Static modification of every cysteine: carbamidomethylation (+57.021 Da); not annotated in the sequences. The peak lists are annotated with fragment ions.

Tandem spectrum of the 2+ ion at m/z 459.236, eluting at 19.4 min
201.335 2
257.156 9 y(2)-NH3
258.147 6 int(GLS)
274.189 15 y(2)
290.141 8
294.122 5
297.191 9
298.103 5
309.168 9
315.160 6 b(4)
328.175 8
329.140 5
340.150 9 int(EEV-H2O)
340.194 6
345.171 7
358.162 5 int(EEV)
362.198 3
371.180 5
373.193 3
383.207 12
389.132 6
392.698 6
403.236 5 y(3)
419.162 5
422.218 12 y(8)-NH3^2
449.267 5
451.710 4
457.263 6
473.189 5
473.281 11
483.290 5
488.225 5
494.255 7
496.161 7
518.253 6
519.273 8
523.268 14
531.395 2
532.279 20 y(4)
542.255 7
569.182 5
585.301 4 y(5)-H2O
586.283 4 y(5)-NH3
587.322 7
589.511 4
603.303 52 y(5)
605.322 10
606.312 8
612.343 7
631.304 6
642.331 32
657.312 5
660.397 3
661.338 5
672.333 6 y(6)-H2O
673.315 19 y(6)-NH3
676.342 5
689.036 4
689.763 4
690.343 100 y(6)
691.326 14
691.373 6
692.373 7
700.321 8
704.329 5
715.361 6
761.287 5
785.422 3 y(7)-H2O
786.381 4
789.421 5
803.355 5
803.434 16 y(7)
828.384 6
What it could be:
1. GGLSAEEVR (almost certain)
Modifications: none; Calculated monoisotopic mass: 916.4614 Da; Bond coverage: 6 of 8; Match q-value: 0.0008; From protein: Short-chain alcohol dehydrogenase (CCNA_02178, A0A0H3C9R0); Position in protein: 261-269; Measured neutral mass: 916.457 Da; Peptide ends: one end was not made by the enzyme

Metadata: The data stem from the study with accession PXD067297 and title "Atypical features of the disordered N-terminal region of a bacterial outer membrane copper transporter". The sample material stems from Caulobacter vibrioides NA1000. Sample conditions: strain: NA1000; medium: PYE. Digestion of the proteins employed trypsin. Measured on timsTOF Pro.